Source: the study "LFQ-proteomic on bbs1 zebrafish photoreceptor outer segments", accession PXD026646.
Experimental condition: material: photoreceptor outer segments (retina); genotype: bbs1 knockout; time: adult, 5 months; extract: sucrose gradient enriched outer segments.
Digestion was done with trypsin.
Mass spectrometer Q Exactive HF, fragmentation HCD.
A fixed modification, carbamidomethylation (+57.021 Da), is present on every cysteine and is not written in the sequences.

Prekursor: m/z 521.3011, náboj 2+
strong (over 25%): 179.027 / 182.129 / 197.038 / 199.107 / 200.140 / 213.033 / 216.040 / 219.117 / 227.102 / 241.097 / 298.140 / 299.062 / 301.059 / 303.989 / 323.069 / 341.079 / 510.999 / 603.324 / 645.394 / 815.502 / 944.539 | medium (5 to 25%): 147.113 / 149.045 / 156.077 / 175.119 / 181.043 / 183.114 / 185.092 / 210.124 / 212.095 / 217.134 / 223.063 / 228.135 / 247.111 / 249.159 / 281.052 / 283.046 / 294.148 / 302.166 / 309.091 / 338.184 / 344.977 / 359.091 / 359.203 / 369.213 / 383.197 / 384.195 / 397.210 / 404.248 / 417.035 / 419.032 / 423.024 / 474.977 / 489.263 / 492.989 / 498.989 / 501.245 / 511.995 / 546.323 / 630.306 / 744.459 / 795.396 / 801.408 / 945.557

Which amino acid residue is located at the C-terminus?
It is lysine (K).

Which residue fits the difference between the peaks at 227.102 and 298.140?
The residue matching the gap of 71.038 is alanine (A), residue mass 71.037.

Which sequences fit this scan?
PEAVVAASGIK
Confidence in the match: 99%

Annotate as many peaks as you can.
y1 (147.113), a2 (199.107), b2 (227.102), b3 (298.140), a4 (369.213), b4 (397.210), y4 (404.248), y6 (546.323), y7 (645.394), y8 (744.459), y9 (815.502), y10 (944.539)

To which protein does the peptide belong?
T-complex protein 1 subunit delta (cct4, Q6PH46), residues 2 to 12.

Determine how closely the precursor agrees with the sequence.
The theoretical value, m/z 521.3006, yields a relative error of +1.0 ppm.